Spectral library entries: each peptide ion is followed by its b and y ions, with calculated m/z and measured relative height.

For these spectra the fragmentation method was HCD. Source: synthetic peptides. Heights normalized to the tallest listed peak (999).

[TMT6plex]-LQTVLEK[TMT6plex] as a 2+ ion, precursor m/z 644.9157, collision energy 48
<pre>
343.254(999) (b1),
376.276(589) (y1),
471.313(709) (b2),
505.318(280) (y2),
572.361(509) (b3),
618.402(220) (y3),
671.429(210) (b4),
717.471(80) (y4),
784.513(80) (b5),
818.518(60) (y5),
913.556(30) (b6),
946.577(30) (y6)
</pre>

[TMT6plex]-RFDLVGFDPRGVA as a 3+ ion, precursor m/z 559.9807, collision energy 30
<pre>
324.687(150) (b3²⁺),
381.229(20) (b4²⁺),
430.763(30) (b5²⁺),
459.274(10) (b6²⁺),
499.299(519) (y5),
532.808(10) (b7²⁺),
590.322(999) (b8²⁺),
818.416(20) (y8),
1030.568(20) (y10)
</pre>

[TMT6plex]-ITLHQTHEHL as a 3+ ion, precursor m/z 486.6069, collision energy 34
<pre>
132.102(90) (y1),
269.161(480) (y2),
343.254(130) (b1),
347.726(280) (b4²⁺),
398.203(120) (y3),
411.755(340) (b5²⁺),
444.302(539) (b2),
451.217(170) (y7²⁺),
462.279(170) (b6²⁺),
530.809(210) (b7²⁺),
535.262(90) (y4),
557.386(999) (b3),
595.330(669) (b8²⁺),
636.310(220) (y5),
663.859(140) (b9²⁺),
694.445(340) (b4),
764.369(130) (y6),
822.503(80) (b5),
901.427(40) (y7),
923.551(80) (b6)
</pre>

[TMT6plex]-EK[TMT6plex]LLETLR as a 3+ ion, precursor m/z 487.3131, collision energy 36
<pre>
175.119(919) (y1),
288.203(60) (y2),
358.739(170) (b2²⁺),
359.213(100) (b1),
389.251(280) (y3),
415.281(330) (b3²⁺),
471.823(460) (b4²⁺),
518.293(100) (y4),
536.344(999) (b5²⁺),
551.363(210) (y7²⁺),
586.868(749) (b6²⁺),
631.377(140) (y5),
643.410(240) (b7²⁺),
744.461(90) (y6),
1071.681(20) (b5),
1172.729(10) (b6)
</pre>

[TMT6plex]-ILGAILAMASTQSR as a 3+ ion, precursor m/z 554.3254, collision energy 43
<pre>
175.119(150) (y1),
262.151(80) (y2),
343.254(150) (b1),
390.210(60) (y3),
456.338(80) (b2),
491.257(80) (y4),
513.360(370) (b3),
578.289(300) (y5),
584.397(999) (b4),
649.326(410) (y6),
697.481(889) (b5),
780.367(260) (y7),
810.565(210) (b6),
851.404(200) (y8),
881.602(90) (b7),
964.488(40) (y9)
</pre>

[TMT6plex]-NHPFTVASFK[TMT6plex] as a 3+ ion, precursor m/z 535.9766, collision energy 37
<pre>
241.140(90) (b2²⁺),
262.176(10) (y2²⁺),
289.666(70) (b3²⁺),
344.213(230) (b1),
363.200(150) (b4²⁺),
376.276(300) (y1),
413.724(130) (b5²⁺),
463.258(30) (b6²⁺),
481.272(999) (b2),
498.777(20) (b7²⁺),
523.344(210) (y2),
578.325(10) (b3),
610.376(410) (y3),
681.413(440) (y4),
780.482(130) (y5),
826.441(20) (b5),
881.529(140) (y6),
1028.598(20) (y7)
</pre>

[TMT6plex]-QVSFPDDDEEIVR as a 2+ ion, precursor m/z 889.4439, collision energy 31
<pre>
175.119(470) (y1),
274.187(60) (y2),
358.229(999) (b1),
387.271(220) (y3),
457.297(589) (b2),
516.314(260) (y4),
544.249(20) (y9²⁺),
544.329(539) (b3),
645.357(759) (y5),
691.398(649) (b4),
760.384(539) (y6),
788.450(10) (b5),
875.411(519) (y7),
903.477(270) (b6),
990.437(50) (y8),
1018.504(230) (b7),
1087.490(569) (y9),
1133.531(280) (b8),
1234.559(180) (y10),
1262.574(100) (b9),
1321.591(440) (y11),
1391.616(230) (b10),
1420.659(360) (y12),
1504.700(80) (b11),
1603.769(80) (b12)
</pre>